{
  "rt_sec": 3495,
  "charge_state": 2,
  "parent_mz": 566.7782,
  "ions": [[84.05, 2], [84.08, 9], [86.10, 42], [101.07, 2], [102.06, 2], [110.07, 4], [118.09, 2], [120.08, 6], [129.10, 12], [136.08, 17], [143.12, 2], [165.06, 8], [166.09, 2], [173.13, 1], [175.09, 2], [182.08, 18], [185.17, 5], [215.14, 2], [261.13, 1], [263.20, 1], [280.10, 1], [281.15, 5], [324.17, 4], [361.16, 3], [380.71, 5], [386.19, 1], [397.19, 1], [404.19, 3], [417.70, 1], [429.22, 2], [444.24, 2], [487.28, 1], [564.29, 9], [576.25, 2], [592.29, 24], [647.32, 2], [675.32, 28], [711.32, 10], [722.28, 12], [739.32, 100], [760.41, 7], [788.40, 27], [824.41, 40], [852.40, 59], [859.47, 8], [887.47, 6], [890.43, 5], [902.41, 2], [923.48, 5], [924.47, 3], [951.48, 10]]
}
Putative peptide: SRNAYM[+15.9949]LVY 0.99
Molecular formula: C50H77N13O15S
Error: +3.1 ppm
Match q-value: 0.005
Protein match: Ubiquitin carboxyl-terminal hydrolase 48 (USP48, Q86UV5)
Species: Homo sapiens
Measured neutral mass: 1131.542 Da
Order not fixed by the main ion series: S1-A4
Fragment assignments: 739.32 [b6]; 852.40 [b7]; 86.10 [immonium L/I]; 824.41 [a7]; 675.32 [b6-CH4SO]; 788.40 [b7-CH4SO]; 592.29 [b5]; 182.08 [y1]; 136.08 [immonium Y]; 951.48 [b8]; 711.32 [a6]; 564.29 [a5]; 281.15 [y2]; 923.48 [a8]; 361.16 [b6-H2O^2]; 429.22 [b4]; 417.70 [b7-H2O^2]; 261.13 [internal M[+15.9949]L]

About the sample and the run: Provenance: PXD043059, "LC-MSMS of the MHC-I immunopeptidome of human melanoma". Sampled organism(s): Homo sapiens. Sample conditions: extract: MHC class I immunoprecipitated peptides. Keep in mind that nobody digested this sample with a protease before measuring it. The spectra were recorded on orbitrap.